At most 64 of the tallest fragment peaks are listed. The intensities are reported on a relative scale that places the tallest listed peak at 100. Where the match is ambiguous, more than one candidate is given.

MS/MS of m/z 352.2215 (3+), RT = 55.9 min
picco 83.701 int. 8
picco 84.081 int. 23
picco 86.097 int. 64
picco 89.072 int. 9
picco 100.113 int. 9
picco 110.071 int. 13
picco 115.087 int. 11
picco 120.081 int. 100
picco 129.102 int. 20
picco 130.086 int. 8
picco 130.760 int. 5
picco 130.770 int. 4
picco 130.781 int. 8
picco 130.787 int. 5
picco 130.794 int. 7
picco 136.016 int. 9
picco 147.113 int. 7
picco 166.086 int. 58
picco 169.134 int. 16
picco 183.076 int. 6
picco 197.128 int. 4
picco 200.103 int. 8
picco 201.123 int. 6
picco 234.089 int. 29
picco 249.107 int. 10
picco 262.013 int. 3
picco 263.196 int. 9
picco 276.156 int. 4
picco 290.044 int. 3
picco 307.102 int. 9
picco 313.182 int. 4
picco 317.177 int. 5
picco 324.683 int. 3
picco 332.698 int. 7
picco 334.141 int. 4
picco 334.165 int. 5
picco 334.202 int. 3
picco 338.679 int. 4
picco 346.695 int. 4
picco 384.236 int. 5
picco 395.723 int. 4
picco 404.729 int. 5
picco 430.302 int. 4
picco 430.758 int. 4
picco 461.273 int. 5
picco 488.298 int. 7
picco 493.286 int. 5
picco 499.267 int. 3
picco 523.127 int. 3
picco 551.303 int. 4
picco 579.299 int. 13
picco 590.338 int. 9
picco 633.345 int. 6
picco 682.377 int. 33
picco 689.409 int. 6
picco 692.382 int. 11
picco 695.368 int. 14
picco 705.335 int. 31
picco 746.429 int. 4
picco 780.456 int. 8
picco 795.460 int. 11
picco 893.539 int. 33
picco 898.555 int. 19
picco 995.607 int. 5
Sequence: RLAFHGLLK
Confidence: almost certain, 99%
Modified residues: none
Elemental formula: C50H83N15O10
Precursor error: -2.0 ppm
Share of listed intensity explained: 41%
Bond coverage: 6 of 8
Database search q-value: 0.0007
Order taken from the database: L2-F4
Labelled peaks: y1+ = 147.113; y4+ = 430.302; y8+ = 898.555; b4+ = 488.298; b5++ = 313.182; b6+ = 682.377; b7+ = 795.460; y1-H2O+ = 129.102; y1-NH3+ = 130.086; imm. K-NH3 = 84.081; imm. L/I = 86.097; imm. H = 110.071; imm. F = 120.081

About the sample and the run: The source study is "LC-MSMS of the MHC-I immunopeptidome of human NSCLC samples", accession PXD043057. The sample under study is from Homo sapiens. Sample details: material: lung tumor tissue; clinical group: non-small cell lung carcinoma; extract: MHC class I immunoprecipitation (W6/32), eluted peptides. Was there a digestion step? No, the peptides were measured without protease treatment. The data come from orbitrap.